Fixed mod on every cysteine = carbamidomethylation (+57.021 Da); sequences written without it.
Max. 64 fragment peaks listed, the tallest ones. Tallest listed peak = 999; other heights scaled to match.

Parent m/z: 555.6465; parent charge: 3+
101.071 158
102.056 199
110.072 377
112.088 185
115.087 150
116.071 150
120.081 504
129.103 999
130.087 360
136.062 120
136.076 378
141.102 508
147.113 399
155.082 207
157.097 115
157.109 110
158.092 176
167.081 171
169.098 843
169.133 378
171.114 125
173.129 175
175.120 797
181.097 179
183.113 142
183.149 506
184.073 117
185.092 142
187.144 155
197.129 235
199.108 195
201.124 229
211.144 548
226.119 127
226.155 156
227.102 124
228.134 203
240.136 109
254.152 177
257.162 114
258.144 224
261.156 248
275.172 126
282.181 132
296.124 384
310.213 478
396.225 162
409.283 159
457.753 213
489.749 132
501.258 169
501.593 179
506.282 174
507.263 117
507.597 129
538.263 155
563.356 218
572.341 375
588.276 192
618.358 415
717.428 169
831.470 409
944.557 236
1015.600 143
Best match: PLVVPGVTTNDPTVQK (confidence 0.90)
Formula: C74H125N19O24; Precursor error: +1.9 ppm; Intensity explained: 30%; Cleavages seen: 7 of 15; Source protein: Uncharacterized protein (NCU08677, Q7S8V8); Position in protein: 2-17; Species: Neurospora crassa; Neutral mass: 1663.918 Da
Explained peaks: 101.071 -> imm(Q), 129.103 -> y1-H2O, 130.087 -> y1-NH3, 147.113 -> y1, 183.149 -> a2, 211.144 -> b2, 254.152 -> int(VPG), 257.162 -> y2-H2O, 258.144 -> y2-NH3, 275.172 -> y2, 310.213 -> b3, 409.283 -> b4, 563.356 -> b6, 572.341 -> y5

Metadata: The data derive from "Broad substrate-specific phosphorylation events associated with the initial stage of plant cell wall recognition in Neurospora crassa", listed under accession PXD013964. The sample originates from Neurospora crassa. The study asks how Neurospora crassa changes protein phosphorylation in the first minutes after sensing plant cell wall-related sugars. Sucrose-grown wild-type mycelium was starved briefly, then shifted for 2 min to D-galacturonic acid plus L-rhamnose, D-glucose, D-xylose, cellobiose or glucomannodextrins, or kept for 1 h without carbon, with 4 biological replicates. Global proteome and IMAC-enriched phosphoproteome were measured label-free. Digestion protease: trypsin. Spectra were acquired on Q Exactive.